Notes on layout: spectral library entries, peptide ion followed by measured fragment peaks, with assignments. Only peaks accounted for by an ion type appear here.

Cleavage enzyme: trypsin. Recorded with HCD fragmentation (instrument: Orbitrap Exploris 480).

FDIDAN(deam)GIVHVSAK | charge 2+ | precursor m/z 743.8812
110.071	13 (Imm-H);
120.081	82 (Imm-F);
129.102	18 (y1-H2O);
130.086	8 (y1-NH3);
147.113	18 (y1);
159.076	7 (int(SA));
187.071	9 (int(DA));
200.139	3 (y2-H2O);
201.123	29 (y2-NH3);
209.140	5 (int(VH-CO));
218.150	8 (y2);
229.118	32 (int(DI));
235.108	42 (a2);
237.135	13 (int(VH));
263.103	100 (b2);
286.139	3 (int(N(deam)GI));
300.156	6 (int(IDA));
305.182	38 (y3);
324.166	3 (int(HVS));
336.203	5 (int(VHV));
344.145	18 (int(DID));
348.192	3 (a3);
376.187	9 (b3);
395.203	3 (int(HVSA));
404.250	23 (y4);
405.745	3 (y8++);
407.240	4 (int(GIVH));
415.182	8 (int(DIDA));
463.259	9 (y9++);
473.204	4 (b4-H2O);
491.214	23 (b4);
498.777	9 (y10++);
523.298	4 (y5-H2O);
534.256	4 (a5);
541.309	56 (y5);
556.291	9 (y11++);
562.250	4 (b5);
603.828	3 (y12-H2O++);
612.833	7 (y12++);
640.378	34 (y6);
670.348	3 (y13++);
734.297	3 (b7);
753.462	10 (y7);
810.482	41 (y8);
907.499	7 (y9-H2O);
925.509	90 (y9);
978.537	7 (y10-H2O);
996.547	63 (y10);
1055.512	3 (a10);
1083.510	7 (b10);
1093.563	12 (y11-H2O);
1111.574	78 (y11);
1182.579	3 (b11);
1206.650	3 (y12-H2O);
1224.659	14 (y12);
1339.687	6 (y13)
Est. probability: 99%

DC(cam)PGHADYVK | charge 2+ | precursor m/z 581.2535
110.071	65 (Imm-H);
129.102	50 (y1-H2O);
130.086	37 (y1-NH3);
133.043	4 (Imm-C(cam));
136.076	17 (Imm-Y);
147.113	60 (y1);
155.082	5 (int(PG));
195.088	4 (int(GH));
209.103	4 (int(HA));
246.182	12 (y2);
248.070	22 (a2);
276.065	33 (b2);
292.142	13 (int(PGH));
324.131	5 (int(HAD));
350.135	6 (int(ADY));
363.178	9 (int(PGHA));
366.687	18 (y6++);
381.151	3 (int(GHAD));
395.198	10 (y7++);
409.244	15 (y3);
443.725	61 (y8++);
478.204	34 (int(PGHAD));
487.194	5 (int(HADY));
514.735	4 (y9-H2O++);
523.740	6 (y9++);
539.203	4 (a5);
567.200	4 (b5);
595.310	22 (y5);
638.237	4 (b6);
641.267	35 (int(PGHADY));
732.367	21 (y6);
753.262	12 (b7);
789.390	28 (y7);
868.430	6 (y8-H2O);
886.441	100 (y8);
888.333	7 (a8);
916.326	13 (b8);
1015.390	6 (b9)
Est. probability: 99%

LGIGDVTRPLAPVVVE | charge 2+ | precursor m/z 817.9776
143.118	5 (a2);
148.060	29 (y1);
169.097	3 (int(AP));
169.133	17 (int(PV-CO));
171.113	9 (b2);
171.149	21 (int(VV-CO));
183.149	3 (int(PL-CO));
197.128	37 (int(PV));
199.144	23 (int(VV));
211.144	4 (int(PL));
228.135	3 (int(GIG));
229.118	3 (y2-H2O);
247.129	55 (y2);
268.166	5 (int(APV));
282.181	7 (int(PLA));
284.197	5 (b3);
286.139	3 (int(IGD));
296.197	33 (int(PVV));
341.218	3 (b4);
343.161	5 (int(GIGD));
346.198	6 (y3);
367.234	5 (int(APVV));
395.265	9 (int(PVVV));
406.735	4 (b8++);
438.234	4 (b5-H2O);
456.244	6 (b5);
478.300	4 (int(PLAPV));
527.318	3 (a6);
538.315	4 (b11-H2O++);
542.318	15 (y5);
547.321	36 (b11++);
555.311	3 (b6);
577.372	3 (int(PLAPVV));
586.842	3 (b12-H2O++);
595.847	49 (b12++);
636.376	4 (b13-H2O++);
645.382	36 (b13++);
694.917	8 (b14++);
735.452	7 (b15-H2O++);
812.461	21 (b8);
909.512	4 (b9);
979.591	5 (y9);
994.605	7 (a10);
1022.600	15 (b10);
1065.641	20 (a11);
1075.625	3 (b11-H2O);
1076.629	3 (b11-H2O isotope);
1080.640	16 (y10);
1093.635	100 (b11);
1179.707	8 (y11);
1261.762	25 (a13);
1289.757	63 (b13);
1294.737	4 (y12);
1351.757	16 (y13);
1360.829	29 (a14);
1388.825	50 (b14)
Est. probability: 99%